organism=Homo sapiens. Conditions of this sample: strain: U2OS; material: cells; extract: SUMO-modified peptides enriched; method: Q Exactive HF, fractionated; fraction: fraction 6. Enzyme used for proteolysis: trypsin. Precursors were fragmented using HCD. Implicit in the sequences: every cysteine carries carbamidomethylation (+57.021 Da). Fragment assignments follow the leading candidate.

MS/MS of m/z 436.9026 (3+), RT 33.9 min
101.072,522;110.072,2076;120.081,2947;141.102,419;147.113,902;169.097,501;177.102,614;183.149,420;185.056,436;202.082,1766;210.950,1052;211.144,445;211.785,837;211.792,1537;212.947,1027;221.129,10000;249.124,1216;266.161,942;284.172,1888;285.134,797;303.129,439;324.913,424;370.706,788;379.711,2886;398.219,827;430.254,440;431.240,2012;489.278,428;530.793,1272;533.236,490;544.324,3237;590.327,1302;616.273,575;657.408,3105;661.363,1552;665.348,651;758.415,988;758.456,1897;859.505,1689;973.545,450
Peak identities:
m/z 147.113: y1
m/z 284.172: y2
m/z 431.240: y3
m/z 544.324: y4
m/z 657.408: y5
m/z 758.456: y6
m/z 859.505: y7
m/z 430.254: y7²⁺
m/z 973.545: y8
m/z 530.793: y9²⁺
m/z 249.124: b2
m/z 266.161: y2-H2O
m/z 533.236: b5-H2O
m/z 221.129: a2
m/z 202.082: int. SN
m/z 285.134: int. FH
m/z 303.129: int. SNT
m/z 398.219: int. LFH
m/z 110.072: H immonium
m/z 120.081: F immonium
Likeliest peptide: TFSNTTLLFHK
Confidence: 0.99
Close rivals: none
PTMs: none; Calculated mass: 1307.6874 Da; Protein: Zinc finger protein 142 (ZNF142, P52746); Protein's organism: Homo sapiens; Measured neutral mass: 1307.686 Da; Residues the ladder does not order: T1-F2